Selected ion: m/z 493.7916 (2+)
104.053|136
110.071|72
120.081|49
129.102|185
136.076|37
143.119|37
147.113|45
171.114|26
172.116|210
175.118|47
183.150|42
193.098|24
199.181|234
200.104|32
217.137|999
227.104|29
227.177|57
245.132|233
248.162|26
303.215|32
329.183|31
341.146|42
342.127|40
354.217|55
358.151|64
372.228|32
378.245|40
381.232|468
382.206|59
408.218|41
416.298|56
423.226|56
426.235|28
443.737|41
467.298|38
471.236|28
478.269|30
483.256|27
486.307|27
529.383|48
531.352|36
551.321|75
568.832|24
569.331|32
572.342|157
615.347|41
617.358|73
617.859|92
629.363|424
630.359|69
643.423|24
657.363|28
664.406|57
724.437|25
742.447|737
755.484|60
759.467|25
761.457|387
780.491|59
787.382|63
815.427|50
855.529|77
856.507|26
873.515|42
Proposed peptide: MIIGPNITK
Estimated confidence: almost certain, 99%
Modifications: none | Calculated mass: 985.5630 Da | Explained intensity: 53% | Bond coverage: 6 of 8 | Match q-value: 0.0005 | From protein: dUTP diphosphatase (dut, Q6LYB6) | Residues: 1-9 | Protein's organism: Methanococcus maripaludis | Precursor neutral mass: 985.569 Da
Peak identities: 147.113 y1, 248.162 y2, 572.342 y5, 629.363 y6, 742.447 y7, 855.529 y8, 245.132 b2, 129.102 y1-H2O, 724.437 y7-H2O, 217.137 a2, 143.119 IG-CO internal, 171.114 IG internal, 199.181 II-CO internal, 227.177 II internal, 329.183 NIT internal, 426.235 PNIT internal, 104.053 M immonium

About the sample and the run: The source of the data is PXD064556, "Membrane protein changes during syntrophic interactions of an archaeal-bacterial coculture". Species listed for the study: Nitratidesulfovibrio vulgaris str. Hildenborough and Methanococcus maripaludis S2. Experimental condition: treatment: monoculture; material: whole cells; medium: CCMA medium, anaerobic, 37 °C; time: stationary phase. Digestion: trypsin. Spectra were acquired by HCD fragmentation; the instrument was Orbitrap Exploris 480.